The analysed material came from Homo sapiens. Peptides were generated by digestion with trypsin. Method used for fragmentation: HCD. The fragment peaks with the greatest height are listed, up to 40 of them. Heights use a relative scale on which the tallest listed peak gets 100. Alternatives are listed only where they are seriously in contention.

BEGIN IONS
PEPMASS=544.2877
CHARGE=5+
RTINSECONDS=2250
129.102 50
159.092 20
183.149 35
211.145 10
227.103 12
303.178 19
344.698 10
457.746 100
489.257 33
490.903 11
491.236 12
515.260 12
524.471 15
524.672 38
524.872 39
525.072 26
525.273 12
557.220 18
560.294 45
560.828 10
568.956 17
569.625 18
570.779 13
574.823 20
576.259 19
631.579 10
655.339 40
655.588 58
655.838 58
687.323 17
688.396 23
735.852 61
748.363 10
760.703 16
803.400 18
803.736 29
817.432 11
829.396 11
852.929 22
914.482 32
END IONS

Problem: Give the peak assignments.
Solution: 303.178 -> y(3), 489.257 -> y(4), 560.294 -> y(5), 688.396 -> y(6), 344.698 -> y(6)(2+), 817.432 -> y(7), 914.482 -> y(8), 457.746 -> y(8)(2+), 515.260 -> y(9)(2+), 687.323 -> y(12)(2+), 735.852 -> y(13)(2+), 490.903 -> y(13)(3+), 760.703 -> y(19)(3+), 803.400 -> y(20)(3+), 524.471 -> y(22)(5+), 570.779 -> y(10)-NH3(2+), 211.145 -> b(4)-NH3(2+), 227.103 -> internal-PE, 557.220 -> internal-PSEQD, 159.092 -> immonium W, 491.236 -> y(13)(3+) iso1, 524.672 -> y(22)(5+) iso1, 524.872 -> y(22)(5+) iso2, 525.072 -> y(22)(5+) iso3, 803.736 -> y(20)(3+) iso1

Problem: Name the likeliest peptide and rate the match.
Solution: VPIKMQVKHWPSEQDPEKAWGAR
Probability correct: 99%
Next best: none